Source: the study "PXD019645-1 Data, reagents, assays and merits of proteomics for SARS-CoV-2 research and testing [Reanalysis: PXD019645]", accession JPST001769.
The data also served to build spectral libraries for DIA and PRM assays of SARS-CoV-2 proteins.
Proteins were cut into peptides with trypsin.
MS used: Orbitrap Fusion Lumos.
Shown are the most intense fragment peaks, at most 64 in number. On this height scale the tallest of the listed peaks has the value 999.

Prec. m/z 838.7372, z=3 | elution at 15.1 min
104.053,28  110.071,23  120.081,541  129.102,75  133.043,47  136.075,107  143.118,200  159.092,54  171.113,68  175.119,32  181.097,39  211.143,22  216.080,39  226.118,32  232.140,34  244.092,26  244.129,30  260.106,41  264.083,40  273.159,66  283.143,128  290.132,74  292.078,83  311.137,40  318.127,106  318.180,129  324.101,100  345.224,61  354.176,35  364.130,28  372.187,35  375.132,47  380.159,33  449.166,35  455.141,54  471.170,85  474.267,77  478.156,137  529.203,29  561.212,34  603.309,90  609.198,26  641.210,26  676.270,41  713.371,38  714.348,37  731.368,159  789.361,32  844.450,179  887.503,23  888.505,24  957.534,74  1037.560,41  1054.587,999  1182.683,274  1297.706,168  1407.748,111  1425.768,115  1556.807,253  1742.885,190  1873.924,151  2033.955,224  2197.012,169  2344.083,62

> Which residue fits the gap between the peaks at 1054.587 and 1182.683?
The match is lysine (K): gap 128.096, residue mass 128.095.

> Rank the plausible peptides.
GLFYC(+57.02)MWMQDKPLLQEELGR (confident, 99%)

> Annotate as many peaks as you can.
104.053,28[imm(M)]  110.071,23[?]  120.081,541[imm(F)]  129.102,75[?]  133.043,47[imm(C(cam))]  136.075,107[imm(Y)]  143.118,200[a_2]  159.092,54[imm(W)]  171.113,68[b_2]  175.119,32[y_1]  181.097,39[?]  211.143,22[int. PL]  216.080,39[?]  226.118,32[?]  232.140,34[y_2]  244.092,26[int. QD]  244.129,30[int. DK]  260.106,41[int. MQ]  264.083,40[int. C(+57.02)M-CO]  273.159,66[?]  283.143,128[int. FY-CO]  290.132,74[int. MW-CO]  292.078,83[int. C(+57.02)M]  311.137,40[int. FY]  318.127,106[int. MW]  318.180,129[b_3]  324.101,100[int. YC(+57.02)]  345.224,61[y_3]  354.176,35[?]  364.130,28[?]  372.187,35[int. QDK]  375.132,47[int. MQD]  380.159,33[?]  449.166,35[int. MWM]  455.141,54[int. YC(+57.02)M]  471.170,85[int. FYC(+57.02)]  474.267,77[y_4]  478.156,137[int. C(+57.02)MW]  529.203,29[?]  561.212,34[int. WMQD]  603.309,90[y_5]  609.198,26[int. C(+57.02)MWM]  641.210,26[?]  676.270,41[?]  713.371,38[?]  714.348,37[?]  731.368,159[y_6]  789.361,32[?]  844.450,179[y_7]  887.503,23[?]  888.505,24[?]  957.534,74[y_8]  1037.560,41[y_9-NH3]  1054.587,999[y_9]  1182.683,274[y_10]  1297.706,168[y_11]  1407.748,111[y_12-H2O]  1425.768,115[y_12]  1556.807,253[y_13]  1742.885,190[y_14]  1873.924,151[y_15]  2033.955,224[y_16]  2197.012,169[y_17]  2344.083,62[y_18]